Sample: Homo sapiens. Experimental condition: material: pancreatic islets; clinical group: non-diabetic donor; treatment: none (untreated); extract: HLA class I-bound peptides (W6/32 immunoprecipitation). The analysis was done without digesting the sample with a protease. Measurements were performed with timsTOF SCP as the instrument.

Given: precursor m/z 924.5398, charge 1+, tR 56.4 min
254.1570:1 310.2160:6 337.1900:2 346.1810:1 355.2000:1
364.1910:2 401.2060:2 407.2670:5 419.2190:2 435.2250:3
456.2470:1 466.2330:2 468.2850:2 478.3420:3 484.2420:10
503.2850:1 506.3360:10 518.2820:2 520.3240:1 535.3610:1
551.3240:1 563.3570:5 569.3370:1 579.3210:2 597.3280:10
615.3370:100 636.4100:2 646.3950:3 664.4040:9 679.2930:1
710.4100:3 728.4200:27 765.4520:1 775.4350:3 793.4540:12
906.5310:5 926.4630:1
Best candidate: PVLPVGTEL [99%]
Modifications: none; Calculated mass: 923.5328 Da; Error: -0.3 ppm; Protein: Serine/threonine-protein kinase WNK1 (WNK1, Q9H4A3); Protein positions: 1760-1768; Species: Homo sapiens
Marked peaks:
mz,ion
310.22,b3+
355.20,int. PVGT
401.21,y4-H2O+
407.27,b4+
419.22,y4+
478.34,a5+
484.24,int. PVGTE
506.34,b5+
518.28,y5+
535.36,a6+
563.36,b6+
597.33,y6-H2O+
615.34,y6+
636.41,a7+
646.40,b7-H2O+
664.40,b7+
710.41,y7-H2O+
728.42,y7+
765.45,a8+
775.44,b8-H2O+
793.45,b8+
906.53,p-H2O+